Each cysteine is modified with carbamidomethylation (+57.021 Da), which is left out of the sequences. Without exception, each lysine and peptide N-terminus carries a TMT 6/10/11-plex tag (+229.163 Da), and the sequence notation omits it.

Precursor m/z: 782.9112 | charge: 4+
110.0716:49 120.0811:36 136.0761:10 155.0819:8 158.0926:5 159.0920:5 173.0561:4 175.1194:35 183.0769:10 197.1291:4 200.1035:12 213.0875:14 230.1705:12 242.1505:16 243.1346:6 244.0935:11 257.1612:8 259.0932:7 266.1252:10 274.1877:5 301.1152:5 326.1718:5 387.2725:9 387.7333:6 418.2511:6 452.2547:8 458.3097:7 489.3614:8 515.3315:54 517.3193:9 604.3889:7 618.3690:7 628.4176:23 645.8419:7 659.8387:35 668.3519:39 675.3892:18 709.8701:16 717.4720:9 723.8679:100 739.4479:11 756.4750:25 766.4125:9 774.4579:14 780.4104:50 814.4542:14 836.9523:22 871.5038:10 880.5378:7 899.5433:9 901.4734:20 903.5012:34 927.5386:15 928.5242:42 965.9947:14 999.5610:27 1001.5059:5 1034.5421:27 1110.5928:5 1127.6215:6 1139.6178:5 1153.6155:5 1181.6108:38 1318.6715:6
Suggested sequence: STVTGVEMFHQILEEAQAGDQLGALVR (0.99)
Mass error: -0.6 ppm
Intensity explained: 80%
Residues the ladder does not order: S1-T2
Peak assignments: 723.8679 -> b11++, 515.3315 -> y5, 780.4104 -> b12++, 110.0716 -> immonium H, 928.5242 -> y9, 1181.6108 -> b9, 120.0811 -> immonium F, 659.8387 -> b10++, 175.1194 -> y1, 903.5012 -> b7, 1034.5421 -> b8, 999.5610 -> y10, 756.4750 -> y7, 628.4176 -> y6, 836.9523 -> b13++, 901.4734 -> b14++, 675.3892 -> b5, 242.1505 -> internal QI, 774.4579 -> b6, 965.9947 -> b15++, 200.1035 -> internal AQ, 230.1705 -> tag ion, 739.4479 -> y7-NH3, 244.0935 -> internal DQ, 266.1252 -> internal HQ, 871.5038 -> y8, 517.3193 -> b3, 387.2725 -> y3, 257.1612 -> y2-NH3, 458.3097 -> y4, 618.3690 -> b4, 259.0932 -> internal EE, 243.1346 -> internal LE, 1318.6715 -> b10, 1127.6215 -> y11, 418.2511 -> b2, 274.1877 -> y2, 301.1152 -> internal GDQ, 1001.5059 -> b16++, 158.0926 -> y1-NH3, 1110.5928 -> y11-NH3, 1153.6155 -> a9, 173.0561 -> internal GD

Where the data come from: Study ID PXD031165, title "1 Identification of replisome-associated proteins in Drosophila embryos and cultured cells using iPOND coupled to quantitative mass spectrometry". The sample was prepared from Drosophila melanogaster. The peptides result from digestion with trypsin. The method of fragmentation was HCD.